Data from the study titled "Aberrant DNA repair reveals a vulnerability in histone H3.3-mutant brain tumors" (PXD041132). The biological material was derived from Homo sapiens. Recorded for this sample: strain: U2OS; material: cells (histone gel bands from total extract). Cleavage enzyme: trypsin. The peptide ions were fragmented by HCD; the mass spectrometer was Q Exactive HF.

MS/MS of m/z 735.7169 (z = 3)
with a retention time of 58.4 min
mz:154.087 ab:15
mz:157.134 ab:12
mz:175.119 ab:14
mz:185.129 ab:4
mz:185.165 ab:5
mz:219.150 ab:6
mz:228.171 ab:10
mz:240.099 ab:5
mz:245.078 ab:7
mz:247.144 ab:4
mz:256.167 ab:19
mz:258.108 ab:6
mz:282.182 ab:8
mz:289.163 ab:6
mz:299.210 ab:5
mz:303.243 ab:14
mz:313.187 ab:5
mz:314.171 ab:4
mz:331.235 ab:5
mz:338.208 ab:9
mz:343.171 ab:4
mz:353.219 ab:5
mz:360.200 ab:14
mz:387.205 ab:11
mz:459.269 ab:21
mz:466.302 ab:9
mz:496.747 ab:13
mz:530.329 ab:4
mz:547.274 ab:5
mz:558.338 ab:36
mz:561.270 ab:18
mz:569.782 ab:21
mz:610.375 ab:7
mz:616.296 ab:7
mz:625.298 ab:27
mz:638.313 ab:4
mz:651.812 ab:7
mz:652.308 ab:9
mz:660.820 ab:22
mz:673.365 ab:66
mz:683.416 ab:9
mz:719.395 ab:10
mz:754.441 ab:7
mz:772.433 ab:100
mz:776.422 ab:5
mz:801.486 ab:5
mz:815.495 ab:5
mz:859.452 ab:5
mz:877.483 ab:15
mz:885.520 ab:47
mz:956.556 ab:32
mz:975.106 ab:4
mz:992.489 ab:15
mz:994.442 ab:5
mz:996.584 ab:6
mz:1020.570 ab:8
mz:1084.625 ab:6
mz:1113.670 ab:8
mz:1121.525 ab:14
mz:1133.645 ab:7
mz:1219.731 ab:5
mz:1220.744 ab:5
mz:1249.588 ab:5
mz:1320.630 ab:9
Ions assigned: 772.433 y7; 673.365 y6; 885.520 y8; 558.338 y5; 956.556 y9; 625.298 b11^2+; 660.820 b12^2+; 459.269 y4; 256.167 b2; 561.270 b10^2+; 992.489 b9; 175.119 y1; 1121.525 b10; 360.200 y3; 496.747 b9^2+; 157.134 a1; 387.205 b3; 719.395 b6; 228.171 a2; 1320.630 b12; 652.308 b12-NH3^2+; 616.296 b11-H2O^2+; 245.078 internal DE; 651.812 b12-H2O^2+; 1084.625 y10; 289.163 y2; 258.108 internal EQ; 240.099 internal EQ-H2O; 776.422 b7; 859.452 b8-H2O; 313.187 internal QAI; 1249.588 b11; 314.171 internal VDV; 343.171 y3-NH3; 185.129 internal AI
Best match: K[Propionyl]AMKGFGTDEQAIVDVVANR
Estimated confidence: 65%
Alternatives: [Propionyl]-KAMKGFGTDEQAIVDVVANR, probability 20%
Protein: Annexin A7 (ANXA7, P20073)